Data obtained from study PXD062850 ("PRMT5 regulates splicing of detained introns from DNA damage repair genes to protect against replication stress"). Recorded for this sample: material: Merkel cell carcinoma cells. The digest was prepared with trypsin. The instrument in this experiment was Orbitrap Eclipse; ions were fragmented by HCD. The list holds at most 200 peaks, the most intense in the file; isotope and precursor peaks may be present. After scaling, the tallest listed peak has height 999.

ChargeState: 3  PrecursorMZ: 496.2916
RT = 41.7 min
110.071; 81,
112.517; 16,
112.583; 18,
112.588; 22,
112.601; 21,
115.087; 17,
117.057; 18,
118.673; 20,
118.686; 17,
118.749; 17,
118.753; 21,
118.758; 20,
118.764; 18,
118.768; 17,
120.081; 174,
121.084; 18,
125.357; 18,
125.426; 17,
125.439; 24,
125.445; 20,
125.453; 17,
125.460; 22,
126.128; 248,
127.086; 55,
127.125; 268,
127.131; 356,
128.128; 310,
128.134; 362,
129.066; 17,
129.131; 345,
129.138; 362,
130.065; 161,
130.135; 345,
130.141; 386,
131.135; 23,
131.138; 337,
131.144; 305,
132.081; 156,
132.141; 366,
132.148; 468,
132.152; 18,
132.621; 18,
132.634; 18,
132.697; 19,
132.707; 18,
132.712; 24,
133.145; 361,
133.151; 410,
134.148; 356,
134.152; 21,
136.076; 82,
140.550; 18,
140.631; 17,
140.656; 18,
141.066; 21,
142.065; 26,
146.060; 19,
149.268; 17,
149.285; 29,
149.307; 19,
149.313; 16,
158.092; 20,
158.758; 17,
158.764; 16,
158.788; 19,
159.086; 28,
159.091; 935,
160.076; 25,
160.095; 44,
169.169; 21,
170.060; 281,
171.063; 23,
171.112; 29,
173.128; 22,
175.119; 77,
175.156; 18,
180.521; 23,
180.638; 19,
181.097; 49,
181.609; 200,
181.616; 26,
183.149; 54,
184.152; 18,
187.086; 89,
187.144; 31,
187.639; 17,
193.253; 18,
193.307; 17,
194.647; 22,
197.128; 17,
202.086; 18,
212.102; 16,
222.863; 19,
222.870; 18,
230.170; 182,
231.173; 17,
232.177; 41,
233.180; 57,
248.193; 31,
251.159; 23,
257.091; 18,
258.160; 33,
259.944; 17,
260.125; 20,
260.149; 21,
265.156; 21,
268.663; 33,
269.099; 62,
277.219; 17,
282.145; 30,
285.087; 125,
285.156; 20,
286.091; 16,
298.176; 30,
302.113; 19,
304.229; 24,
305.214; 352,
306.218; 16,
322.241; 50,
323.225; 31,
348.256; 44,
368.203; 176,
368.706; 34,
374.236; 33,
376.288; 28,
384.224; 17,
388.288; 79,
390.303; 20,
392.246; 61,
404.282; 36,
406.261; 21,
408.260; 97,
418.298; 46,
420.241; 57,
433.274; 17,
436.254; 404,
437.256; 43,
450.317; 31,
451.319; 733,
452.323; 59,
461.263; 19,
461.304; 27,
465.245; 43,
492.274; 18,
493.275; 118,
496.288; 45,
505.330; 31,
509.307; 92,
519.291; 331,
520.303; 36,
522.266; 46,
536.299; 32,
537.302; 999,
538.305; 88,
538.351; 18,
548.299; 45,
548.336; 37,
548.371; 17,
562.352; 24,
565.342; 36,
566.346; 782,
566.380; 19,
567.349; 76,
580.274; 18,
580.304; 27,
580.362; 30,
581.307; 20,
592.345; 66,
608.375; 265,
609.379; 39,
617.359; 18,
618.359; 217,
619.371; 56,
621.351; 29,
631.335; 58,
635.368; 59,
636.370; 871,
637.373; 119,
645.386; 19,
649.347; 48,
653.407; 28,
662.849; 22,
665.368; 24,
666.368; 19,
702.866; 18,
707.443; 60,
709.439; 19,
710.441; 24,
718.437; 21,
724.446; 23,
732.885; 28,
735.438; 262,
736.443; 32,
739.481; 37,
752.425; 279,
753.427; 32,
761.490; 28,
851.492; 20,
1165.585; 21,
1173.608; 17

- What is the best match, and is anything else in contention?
  (+304.21)-MTVVWDK(+304.21) - 98%

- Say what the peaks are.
  451.32 y1
566.35 y2
752.43 y3
851.49 y4
436.25 b1
537.30 b2
636.37 b3
735.44 b4
548.34 y2-H2O
368.20 y3-NH3^2
519.29 b2-H2O
618.36 b3-H2O
408.26 a1
509.31 a2
608.38 a3
707.44 a4
496.29 prec^3
302.11 WD internal
159.09 imm(W)
305.21 tag ion
126.13 tag reporter
127.13 tag reporter
127.13 tag reporter
128.13 tag reporter
128.13 tag reporter
129.13 tag reporter
129.14 tag reporter
130.14 tag reporter
130.14 tag reporter
131.14 tag reporter
131.14 tag reporter
131.14 tag reporter
132.14 tag reporter
132.15 tag reporter
132.15 tag reporter
133.15 tag reporter
133.15 tag reporter
134.15 tag reporter
134.15 tag reporter
160.10 imm(W) 13C
306.22 tag ion 13C
368.71 y3-NH3^2 13C
437.26 b1 13C
452.32 y1 13C
538.31 b2 13C
567.35 y2 13C
609.38 a3 13C
637.37 b3 13C
736.44 b4 13C
753.43 y3 13C